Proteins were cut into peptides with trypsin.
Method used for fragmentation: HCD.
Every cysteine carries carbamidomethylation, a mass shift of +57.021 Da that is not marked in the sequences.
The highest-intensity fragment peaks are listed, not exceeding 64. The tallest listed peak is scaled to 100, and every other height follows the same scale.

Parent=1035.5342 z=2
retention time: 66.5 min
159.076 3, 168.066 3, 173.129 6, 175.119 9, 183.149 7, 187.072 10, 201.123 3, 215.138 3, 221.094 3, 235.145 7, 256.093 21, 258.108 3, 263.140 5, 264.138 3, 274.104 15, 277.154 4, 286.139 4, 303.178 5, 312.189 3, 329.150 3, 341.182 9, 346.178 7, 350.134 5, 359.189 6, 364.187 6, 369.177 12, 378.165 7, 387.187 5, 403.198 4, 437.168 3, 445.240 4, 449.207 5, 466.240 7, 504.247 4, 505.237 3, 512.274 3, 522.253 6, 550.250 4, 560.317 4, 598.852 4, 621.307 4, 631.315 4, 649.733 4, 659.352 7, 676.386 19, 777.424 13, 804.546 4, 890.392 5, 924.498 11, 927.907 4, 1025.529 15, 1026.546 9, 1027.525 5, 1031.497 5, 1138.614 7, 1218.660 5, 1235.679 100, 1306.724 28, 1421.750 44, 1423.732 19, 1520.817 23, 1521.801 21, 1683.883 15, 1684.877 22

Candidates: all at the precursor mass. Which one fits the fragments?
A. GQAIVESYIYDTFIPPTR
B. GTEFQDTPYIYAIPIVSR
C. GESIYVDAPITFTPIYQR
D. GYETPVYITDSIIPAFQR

(C)
A count of matched b and y ions gives 1 for A, 2 for B, 17 for C and 5 for D.

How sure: secure
Annotation: 159.08 = a2, 173.13 = internal SI-CO, 175.12 = y1, 187.07 = b2, 201.12 = internal SI, 215.14 = internal IT, 235.15 = internal YV-CO, 256.09 = b3-H2O, 263.14 = internal YV, 274.10 = b3, 277.15 = internal IY, 286.14 = internal VDA, 303.18 = y2, 312.19 = internal PIT, 346.18 = internal FTP, 364.19 = internal SIY, 369.18 = b4-H2O, 378.17 = internal YVD, 387.19 = b4, 449.21 = y3-NH3, 466.24 = y3, 522.25 = a5, 550.25 = b5, 631.32 = b6-H2O, 659.35 = y5-NH3, 676.39 = y5, 777.42 = y6, 924.50 = y7, 1025.53 = y8, 1026.55 = precursor-H2O 2+, 1027.53 = b10-H2O, 1138.61 = y9, 1218.66 = y10-NH3, 1235.68 = y10, 1306.72 = y11, 1421.75 = y12, 1520.82 = y13, 1683.88 = y14, 1684.88 = y14 iso1